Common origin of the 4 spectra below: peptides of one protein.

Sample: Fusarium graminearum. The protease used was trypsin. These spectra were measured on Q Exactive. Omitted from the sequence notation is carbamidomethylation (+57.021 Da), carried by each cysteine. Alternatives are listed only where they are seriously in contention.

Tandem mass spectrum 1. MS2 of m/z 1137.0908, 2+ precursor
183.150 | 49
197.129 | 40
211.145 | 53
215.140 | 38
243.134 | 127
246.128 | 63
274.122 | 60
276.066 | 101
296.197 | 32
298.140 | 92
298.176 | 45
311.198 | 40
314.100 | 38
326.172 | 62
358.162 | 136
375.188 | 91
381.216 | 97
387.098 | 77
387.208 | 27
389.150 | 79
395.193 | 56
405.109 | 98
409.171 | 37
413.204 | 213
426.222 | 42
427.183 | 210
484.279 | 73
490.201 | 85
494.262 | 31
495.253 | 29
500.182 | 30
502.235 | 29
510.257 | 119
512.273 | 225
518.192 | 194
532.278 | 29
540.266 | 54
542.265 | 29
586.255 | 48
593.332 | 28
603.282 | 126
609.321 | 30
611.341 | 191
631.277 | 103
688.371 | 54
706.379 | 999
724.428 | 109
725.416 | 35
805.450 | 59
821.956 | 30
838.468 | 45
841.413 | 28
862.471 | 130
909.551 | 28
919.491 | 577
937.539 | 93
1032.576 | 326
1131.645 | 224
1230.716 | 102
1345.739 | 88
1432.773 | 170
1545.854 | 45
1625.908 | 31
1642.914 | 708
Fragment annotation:
* 381.216 = y3
* 510.257 = y4
* 609.321 = y5
* 706.379 = y6
* 805.450 = y7
* 862.471 = y8
* 919.491 = y9
* 1032.576 = y10
* 1131.645 = y11
* 1230.716 = y12
* 1345.739 = y13
* 1432.773 = y14
* 1545.854 = y15
* 1642.914 = y16
* 821.956 = y16²⁺
* 243.134 = b2
* 358.162 = b3
* 518.192 = b4
* 631.277 = b5
* 841.413 = b7
* 688.371 = y6-H2O
* 500.182 = b4-H2O
* 215.140 = a2
* 490.201 = a4
* 603.282 = a5
* 183.150 = internal LP-CO
* 197.129 = internal VP
* 211.145 = internal LP
* 246.128 = internal CL-CO
* 274.122 = internal CL
* 276.066 = internal DC
* 296.197 = internal VPV
* 298.176 = internal PLS
* 326.172 = internal PVE
* 387.098 = internal EDC-H2O
* 389.150 = internal DCL
* 405.109 = internal EDC
* 413.204 = internal PLSD
* 512.273 = internal PLSDV
* 611.341 = internal PLSDVV
Best candidate: LEDCLPLSDVVIGGVPVESFK
How sure: secure, 99%
Runners-up: nothing close

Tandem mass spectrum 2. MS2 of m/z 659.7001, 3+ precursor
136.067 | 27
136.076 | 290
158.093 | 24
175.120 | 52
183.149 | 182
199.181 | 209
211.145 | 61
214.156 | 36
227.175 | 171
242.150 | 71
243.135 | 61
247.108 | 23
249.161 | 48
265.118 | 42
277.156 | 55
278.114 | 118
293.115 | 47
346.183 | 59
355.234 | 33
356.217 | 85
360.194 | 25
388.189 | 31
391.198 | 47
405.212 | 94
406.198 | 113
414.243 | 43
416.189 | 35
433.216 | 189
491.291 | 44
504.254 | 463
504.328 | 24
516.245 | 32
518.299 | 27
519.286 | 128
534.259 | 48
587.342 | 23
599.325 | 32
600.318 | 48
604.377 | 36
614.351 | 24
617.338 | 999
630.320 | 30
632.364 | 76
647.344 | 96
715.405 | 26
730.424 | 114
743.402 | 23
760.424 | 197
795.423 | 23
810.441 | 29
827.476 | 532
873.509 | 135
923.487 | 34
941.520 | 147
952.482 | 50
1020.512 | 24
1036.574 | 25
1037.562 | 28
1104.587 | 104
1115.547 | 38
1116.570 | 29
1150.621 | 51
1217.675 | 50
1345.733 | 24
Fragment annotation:
* 175.120 = y1
* 346.183 = y3
* 433.216 = y4
* 504.254 = y5
* 617.338 = y6
* 730.424 = y7
* 827.476 = y8
* 414.243 = y8²⁺
* 941.520 = y9
* 1104.587 = y10
* 1217.675 = y11
* 1345.733 = y12
* 227.175 = b2
* 356.217 = b3
* 519.286 = b4
* 632.364 = b5
* 760.424 = b6
* 873.509 = b7
* 1036.574 = b8
* 1150.621 = b9
* 158.093 = y1-NH3
* 416.189 = y4-NH3
* 599.325 = y6-H2O
* 600.318 = y6-NH3
* 810.441 = y8-NH3
* 923.487 = y16-H2O²⁺
* 614.351 = b5-H2O
* 743.402 = b6-NH3
* 199.181 = a2
* 491.291 = a4
* 604.377 = a5
* 183.149 = internal PI-CO
* 211.145 = internal PI
* 214.156 = internal LQ-CO
* 242.150 = internal LQ
* 243.135 = internal LE
* 249.161 = internal YL-CO
* 265.118 = internal EY-CO
* 277.156 = internal YL
* 278.114 = internal YN
* 293.115 = internal EY
* 355.234 = internal LQI
* 388.189 = internal LEY-H2O
* 391.198 = internal IYN
* 405.212 = internal YLQ
* 406.198 = internal LEY
* 518.299 = internal YLQI
* 534.259 = internal EYLQ
* 136.076 = immonium Y
Best candidate: ILEYLQIYNPILASGNR
How sure: secure, 99%
Runners-up: nothing close

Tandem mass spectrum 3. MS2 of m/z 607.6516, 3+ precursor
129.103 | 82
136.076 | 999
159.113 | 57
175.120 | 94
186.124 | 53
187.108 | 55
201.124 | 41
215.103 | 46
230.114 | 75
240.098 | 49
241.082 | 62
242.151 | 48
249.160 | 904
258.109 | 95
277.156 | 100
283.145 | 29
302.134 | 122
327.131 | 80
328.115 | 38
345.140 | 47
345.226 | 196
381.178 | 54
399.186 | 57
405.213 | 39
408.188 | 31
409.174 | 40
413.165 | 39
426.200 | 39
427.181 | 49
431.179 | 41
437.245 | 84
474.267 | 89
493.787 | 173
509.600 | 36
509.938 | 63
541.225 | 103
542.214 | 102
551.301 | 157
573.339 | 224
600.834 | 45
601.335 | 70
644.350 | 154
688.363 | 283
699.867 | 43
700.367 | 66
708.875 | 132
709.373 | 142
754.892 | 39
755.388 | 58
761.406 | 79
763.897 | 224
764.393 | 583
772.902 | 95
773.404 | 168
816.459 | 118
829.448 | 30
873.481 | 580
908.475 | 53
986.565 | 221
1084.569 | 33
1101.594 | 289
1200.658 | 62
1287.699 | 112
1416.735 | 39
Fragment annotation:
* 175.120 = y1
* 345.226 = y3
* 474.267 = y4
* 573.339 = y5
* 688.363 = y6
* 816.459 = y7
* 873.481 = y8
* 437.245 = y8²⁺
* 986.565 = y9
* 493.787 = y9²⁺
* 1101.594 = y10
* 551.301 = y10²⁺
* 1200.658 = y11
* 600.834 = y11²⁺
* 1287.699 = y12
* 644.350 = y12²⁺
* 1416.735 = y13
* 708.875 = y13²⁺
* 772.902 = y14²⁺
* 829.448 = y15²⁺
* 277.156 = b2
* 405.213 = b3
* 1084.569 = y10-NH3
* 699.867 = y13-H2O²⁺
* 763.897 = y14-H2O²⁺
* 764.393 = y14-NH3²⁺
* 249.160 = a2
* 159.113 = internal SV-CO
* 186.124 = internal GK
* 187.108 = internal SV
* 215.103 = internal VD
* 230.114 = internal QE-CO
* 240.098 = internal QE-H2O
* 242.151 = internal IQ
* 258.109 = internal QE
* 302.134 = internal SVD
* 327.131 = internal QES-H2O
* 345.140 = internal QES
* 431.179 = internal ESVD
* 136.076 = immonium Y
* 700.367 = y13-H2O²⁺ 13C
* 709.373 = y13²⁺ 13C
* 773.404 = y14²⁺ 13C
Best candidate: YIQESVDLGKDVEGLR
How sure: secure, 99%
Runners-up: nothing close

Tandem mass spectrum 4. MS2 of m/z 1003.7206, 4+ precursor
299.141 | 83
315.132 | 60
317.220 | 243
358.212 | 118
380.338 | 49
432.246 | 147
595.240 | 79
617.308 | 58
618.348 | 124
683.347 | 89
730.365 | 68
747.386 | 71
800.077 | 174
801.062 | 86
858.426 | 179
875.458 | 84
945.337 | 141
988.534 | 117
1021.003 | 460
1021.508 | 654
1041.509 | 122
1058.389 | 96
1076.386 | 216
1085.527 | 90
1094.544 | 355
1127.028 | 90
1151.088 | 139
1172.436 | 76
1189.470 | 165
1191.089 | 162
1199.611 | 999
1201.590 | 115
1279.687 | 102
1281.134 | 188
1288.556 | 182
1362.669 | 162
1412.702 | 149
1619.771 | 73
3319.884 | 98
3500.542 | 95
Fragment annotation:
* 317.220 = y3
* 432.246 = y4
* 618.348 = y6
* 747.386 = y7
* 875.458 = y8
* 988.534 = y9
* 1279.687 = y11
* 858.426 = y15²⁺
* 1021.003 = y18²⁺
* 1094.544 = y19²⁺
* 1151.088 = y20²⁺
* 1199.611 = y21²⁺
* 800.077 = y21³⁺
* 1281.134 = y22²⁺
* 1362.669 = y23²⁺
* 315.132 = b3
* 945.337 = b9
* 1076.386 = b10
* 1189.470 = b11
* 1288.556 = b12
* 730.365 = y7-NH3
* 1085.527 = y19-H2O²⁺
* 1191.089 = y21-NH3²⁺
* 1058.389 = b10-H2O
* 1172.436 = b11-NH3
* 358.212 = internal PIF
* 1021.508 = y18²⁺ 13C
Best candidate: ANEDEDVDGMIVYYPIFPNNPSHDKYIQESVDLGK
How sure: secure, 99%
Runners-up: nothing close

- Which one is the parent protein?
  Methylenetetrahydrofolate dehydrogenase [NAD(+)] (FUG_LOCUS431792, A0A4E9EFZ1, Gibberella zeae).

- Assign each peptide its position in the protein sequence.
  ANEDEDVDGMIVYYPIFPNNPSHDKYIQESVDLGK (150-184), YIQESVDLGKDVEGLR (175-190), ILEYLQIYNPILASGNR (225-241), LEDCLPLSDVVIGGVPVESFK (303-323).

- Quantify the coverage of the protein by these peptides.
  Of 399 residues, they cover 79 (20%).